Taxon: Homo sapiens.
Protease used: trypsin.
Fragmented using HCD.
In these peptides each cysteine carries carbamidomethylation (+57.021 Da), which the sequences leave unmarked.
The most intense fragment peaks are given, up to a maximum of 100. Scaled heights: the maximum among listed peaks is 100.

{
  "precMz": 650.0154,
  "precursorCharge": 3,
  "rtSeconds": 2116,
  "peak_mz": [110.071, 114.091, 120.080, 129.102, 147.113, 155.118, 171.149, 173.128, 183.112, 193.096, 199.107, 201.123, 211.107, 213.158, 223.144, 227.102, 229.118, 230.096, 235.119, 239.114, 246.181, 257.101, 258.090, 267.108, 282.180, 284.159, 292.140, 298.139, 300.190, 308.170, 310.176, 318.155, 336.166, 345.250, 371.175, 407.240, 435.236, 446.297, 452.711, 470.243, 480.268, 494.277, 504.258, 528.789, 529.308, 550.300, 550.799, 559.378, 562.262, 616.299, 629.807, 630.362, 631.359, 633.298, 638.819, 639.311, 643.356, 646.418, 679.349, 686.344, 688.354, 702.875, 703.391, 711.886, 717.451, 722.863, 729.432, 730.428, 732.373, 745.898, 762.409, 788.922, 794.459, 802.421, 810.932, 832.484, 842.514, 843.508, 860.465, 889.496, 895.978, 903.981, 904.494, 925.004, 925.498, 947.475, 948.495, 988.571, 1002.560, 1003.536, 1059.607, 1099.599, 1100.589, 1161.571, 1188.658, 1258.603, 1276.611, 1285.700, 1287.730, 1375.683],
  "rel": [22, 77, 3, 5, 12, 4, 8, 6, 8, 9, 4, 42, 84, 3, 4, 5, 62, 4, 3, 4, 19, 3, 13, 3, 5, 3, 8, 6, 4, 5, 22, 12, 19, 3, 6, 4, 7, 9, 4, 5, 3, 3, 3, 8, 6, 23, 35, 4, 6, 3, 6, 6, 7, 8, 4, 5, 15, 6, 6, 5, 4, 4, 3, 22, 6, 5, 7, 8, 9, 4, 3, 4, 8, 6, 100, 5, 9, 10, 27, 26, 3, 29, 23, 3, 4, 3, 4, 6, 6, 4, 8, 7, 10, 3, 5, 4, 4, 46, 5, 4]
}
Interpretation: (ac)-VSVPTHPEAVGDASLTVVK
Confidence: confident, 99%
Formula: C86H142N22O29
Monoisotopic mass: 1947.0313 Da
Precursor error: -3.6 ppm
Matched intensity: 67%
Source protein: Versican core protein (VCAN, P13611)
Protein positions: 101-119
Species: Homo sapiens
Measured neutral mass: 1947.024 Da
Order taken from the database: none
What each peak is: y16++ = 810.932, b2-H2O = 211.107, a1 = 114.091, b2 = 229.118, y13 = 1285.700, a2 = 201.123, y18++ = 903.981, y17++ = 860.465, y9 = 889.496, b3-H2O = 310.176, y14++ = 711.886, imm(H) = 110.071, int. PTH = 336.166, y2 = 246.181, y13++ = 643.356, y1 = 147.113, int. PTH-H2O = 318.155, y4 = 446.297, y11 = 1059.607, int. PTHPEA = 633.298, int. VPTH = 435.236, y6 = 646.418, int. PEA = 298.139, y3++ = 173.128, y7 = 717.451, y10 = 988.571, int. PTHPE = 562.262, y16-NH3++ = 802.421, y8 = 832.484, int. PE = 227.102, y1-H2O = 129.102, y12 = 1188.658, int. PT = 199.107, y14-H2O++ = 702.875, int. TH = 239.114, a3 = 300.190, y5 = 559.378, y15++ = 762.409, int. HP = 235.119, int. SVP = 284.159, y3 = 345.250, b12++ = 616.299